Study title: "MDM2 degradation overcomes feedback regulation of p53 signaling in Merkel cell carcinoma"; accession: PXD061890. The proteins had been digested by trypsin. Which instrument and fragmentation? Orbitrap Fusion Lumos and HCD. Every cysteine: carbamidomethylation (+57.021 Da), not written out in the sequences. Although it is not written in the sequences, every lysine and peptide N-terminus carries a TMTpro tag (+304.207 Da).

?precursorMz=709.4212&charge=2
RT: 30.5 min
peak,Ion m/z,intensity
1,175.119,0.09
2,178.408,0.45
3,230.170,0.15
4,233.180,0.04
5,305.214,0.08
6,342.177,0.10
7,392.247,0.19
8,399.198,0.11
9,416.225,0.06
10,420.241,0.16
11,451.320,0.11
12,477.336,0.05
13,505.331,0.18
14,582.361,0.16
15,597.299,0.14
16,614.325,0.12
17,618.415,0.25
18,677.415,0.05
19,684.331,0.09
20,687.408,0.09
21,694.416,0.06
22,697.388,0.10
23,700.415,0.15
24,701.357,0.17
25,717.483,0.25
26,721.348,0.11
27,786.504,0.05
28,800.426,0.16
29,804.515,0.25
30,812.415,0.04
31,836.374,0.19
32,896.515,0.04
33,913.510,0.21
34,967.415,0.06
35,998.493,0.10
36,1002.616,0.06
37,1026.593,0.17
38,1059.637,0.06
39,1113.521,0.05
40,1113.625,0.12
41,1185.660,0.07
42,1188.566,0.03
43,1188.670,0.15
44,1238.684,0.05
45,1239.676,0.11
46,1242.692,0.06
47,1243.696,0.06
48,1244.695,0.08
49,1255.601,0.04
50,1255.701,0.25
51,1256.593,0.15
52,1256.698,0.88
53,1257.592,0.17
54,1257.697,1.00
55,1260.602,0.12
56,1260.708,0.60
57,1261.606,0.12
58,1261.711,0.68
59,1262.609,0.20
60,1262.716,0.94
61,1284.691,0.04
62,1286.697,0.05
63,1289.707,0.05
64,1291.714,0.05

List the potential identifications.
SILVSPTGPSR
Certainty: confident, 99%
Not ruled out: nothing close

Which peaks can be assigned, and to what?
y1 = 175.119, y4 = 416.225, y6 = 614.325, y7 = 701.357, y8 = 800.426, y9 = 913.510, y10 = 1026.593, b1 = 392.247, b2 = 505.331, b3 = 618.415, b4 = 717.483, b5 = 804.515, b7 = 1002.616, b8 = 1059.637, y3-NH3 = 342.177, y4-NH3 = 399.198, y6-NH3 = 597.299, y7-NH3 = 684.331, b5-H2O = 786.504, a2 = 477.336, prec-H2O^2+ = 700.415, cleaved tag = 305.214

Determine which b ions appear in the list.
b1, b2, b3, b4, b5, b7 and b8.

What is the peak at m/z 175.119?
What appears at m/z 175.119 is y1, namely the last residue (R), charge 1+.